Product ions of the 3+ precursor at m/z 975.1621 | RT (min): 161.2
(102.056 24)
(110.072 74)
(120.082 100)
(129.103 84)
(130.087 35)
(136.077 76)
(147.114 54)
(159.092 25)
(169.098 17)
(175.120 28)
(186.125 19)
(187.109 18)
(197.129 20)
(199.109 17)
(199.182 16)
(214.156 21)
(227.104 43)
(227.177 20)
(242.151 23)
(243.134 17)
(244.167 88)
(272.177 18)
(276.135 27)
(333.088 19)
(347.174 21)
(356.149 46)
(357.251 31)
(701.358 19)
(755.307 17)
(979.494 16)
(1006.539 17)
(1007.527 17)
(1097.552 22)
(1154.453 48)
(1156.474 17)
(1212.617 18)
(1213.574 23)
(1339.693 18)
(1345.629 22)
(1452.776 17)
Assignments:
imm. E: 102.06
imm. H: 110.07
imm. F: 120.08
y1-H2O: 129.10
y1-NH3: 130.09
imm. Y: 136.08
y1: 147.11
PE-CO internal: 199.11
IL-CO internal: 199.18
PE internal: 227.10
IL internal: 227.18
EI internal: 243.13
y2: 244.17
PEE internal: 356.15
y3: 357.25
b13²⁺: 755.31
b10: 1154.45
Likeliest peptide: SMYAHNFTSDPEEILNQYTVLIIPK
Assignment confidence: tentative, 60%
Neutral mass: 2922.464 Da

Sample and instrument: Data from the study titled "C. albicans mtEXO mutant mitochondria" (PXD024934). The sample comes from Candida albicans. Recorded for this sample: material: isolated mitochondria; extract: FASP trypsin digest. The protein sample was treated with trypsin for digestion. Run on LTQ Orbitrap Elite, fragmented with HCD.